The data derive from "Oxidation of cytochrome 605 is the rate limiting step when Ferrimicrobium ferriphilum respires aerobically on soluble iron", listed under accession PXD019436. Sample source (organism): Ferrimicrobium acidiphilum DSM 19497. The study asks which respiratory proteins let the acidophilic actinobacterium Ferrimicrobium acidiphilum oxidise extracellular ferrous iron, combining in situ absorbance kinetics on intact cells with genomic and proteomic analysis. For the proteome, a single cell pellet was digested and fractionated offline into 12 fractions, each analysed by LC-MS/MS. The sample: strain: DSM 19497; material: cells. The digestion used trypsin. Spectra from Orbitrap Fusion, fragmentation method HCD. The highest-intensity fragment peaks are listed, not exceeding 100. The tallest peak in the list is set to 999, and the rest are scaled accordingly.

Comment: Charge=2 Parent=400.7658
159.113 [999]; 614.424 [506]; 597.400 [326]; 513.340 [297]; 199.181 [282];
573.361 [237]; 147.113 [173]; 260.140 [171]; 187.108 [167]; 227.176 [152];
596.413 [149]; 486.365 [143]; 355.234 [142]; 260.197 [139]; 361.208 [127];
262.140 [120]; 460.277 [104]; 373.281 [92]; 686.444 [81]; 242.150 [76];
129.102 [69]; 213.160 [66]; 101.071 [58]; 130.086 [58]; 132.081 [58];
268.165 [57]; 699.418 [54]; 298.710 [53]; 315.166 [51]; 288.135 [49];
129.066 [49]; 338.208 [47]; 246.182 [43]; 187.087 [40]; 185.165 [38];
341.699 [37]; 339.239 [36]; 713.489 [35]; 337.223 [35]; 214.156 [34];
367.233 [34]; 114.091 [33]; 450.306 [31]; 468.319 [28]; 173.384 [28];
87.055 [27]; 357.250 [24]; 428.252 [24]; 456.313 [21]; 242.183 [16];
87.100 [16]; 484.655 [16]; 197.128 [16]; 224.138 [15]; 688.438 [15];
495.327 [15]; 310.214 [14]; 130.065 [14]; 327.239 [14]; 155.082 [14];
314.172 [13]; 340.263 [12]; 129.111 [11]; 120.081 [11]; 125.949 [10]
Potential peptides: {"SVQLLLK": 0.99}
Mods: none
Theoretical neutral mass: 799.5167 Da
Mass error: +0.4 ppm
Matched intensity: 53%
Cleavages seen: 6 of 6
Protein match: Nucleoside triphosphate pyrophosphohydrolase (mazG, A0A0D8FXT1)
Position in protein: 104-110
Species: Ferrimicrobium acidiphilum
Precursor neutral mass: 799.517 Da
Stretches of unproven order: none
Annotation: 159.113 [a2]; 614.424 [y5]; 597.400 [y5-NH3]; 147.113 [y1]; 187.108 [b2]; 486.365 [y4]; 355.234 [int(QLL)]; 260.197 [y2]; 373.281 [y3]; 242.150 [int(QL)]; 129.102 [y1-H2O]; 101.071 [Q immonium]; 130.086 [y1-NH3]; 315.166 [b3]; 713.489 [y6]; 214.156 [int(QL-CO)]; 468.319 [int(QLLL)]; 357.250 [y6(2+)]; 428.252 [b4]
Likely also present: LLIVVDK (2+), giving 227.176 [b2]; 262.140 [y2]; 361.208 [y3]; 460.277 [y4]; 573.361 [y5]; 686.444 [y6]